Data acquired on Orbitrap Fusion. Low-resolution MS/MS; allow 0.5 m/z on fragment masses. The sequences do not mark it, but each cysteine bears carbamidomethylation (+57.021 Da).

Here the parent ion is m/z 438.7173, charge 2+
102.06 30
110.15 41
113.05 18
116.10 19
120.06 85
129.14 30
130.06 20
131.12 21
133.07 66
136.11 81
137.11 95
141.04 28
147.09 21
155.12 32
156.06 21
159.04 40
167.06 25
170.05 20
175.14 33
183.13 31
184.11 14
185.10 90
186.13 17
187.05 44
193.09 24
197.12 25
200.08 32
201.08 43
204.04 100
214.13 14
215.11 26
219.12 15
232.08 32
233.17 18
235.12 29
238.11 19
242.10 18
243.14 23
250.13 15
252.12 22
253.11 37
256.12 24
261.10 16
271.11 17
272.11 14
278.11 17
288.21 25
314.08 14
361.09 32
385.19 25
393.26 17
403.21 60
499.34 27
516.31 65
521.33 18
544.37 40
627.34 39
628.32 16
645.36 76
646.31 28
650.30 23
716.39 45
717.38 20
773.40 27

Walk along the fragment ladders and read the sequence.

Precursor (2+) at m/z 438.7173: neutral mass 875.420 Da.

y series (read from the C-terminus; start 19.018, water plus a proton):
y? 185.10: +166.08 = a stretch that the mass alone does not identify
y? 256.12: +71.02 = A
y? 403.21: +147.09 = F
y? 516.31: +113.10 = L/I
y? 645.36: +129.05 = E
y? 716.39: +71.03 = A
Step from the last y ion to MH+: 160.04 = C(+57.02)

The b series is read from the N-terminus and starts from a proton (1.007):
b2 232.08: +231.07 = a gap (could be A + C(+57.02), in either order)
b3 361.09: +129.01 = E

From these steps alone: CAELFA[gap 166.08]. L is written for L/I.

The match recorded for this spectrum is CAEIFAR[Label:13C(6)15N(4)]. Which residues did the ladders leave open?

166.08 Da is R[Label:13C(6)15N(4)], whose residues add up to 166.109.
Calculated mass 875.420 Da; observed 875.420 Da.

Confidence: near certain
Fragment matches:
mz,ion
120.06,imm(F)
133.07,a1+
167.06,y1-H2O+
185.10,y1+
204.04,a2+
214.13,b2-H2O+
232.08,b2+
238.11,y2-H2O+
256.12,y2+
361.09,b3+
385.19,y3-H2O+
403.21,y3+
516.31,y4+
645.36,y5+
646.31,y5+ isotope
716.39,y6+
717.38,y6+ isotope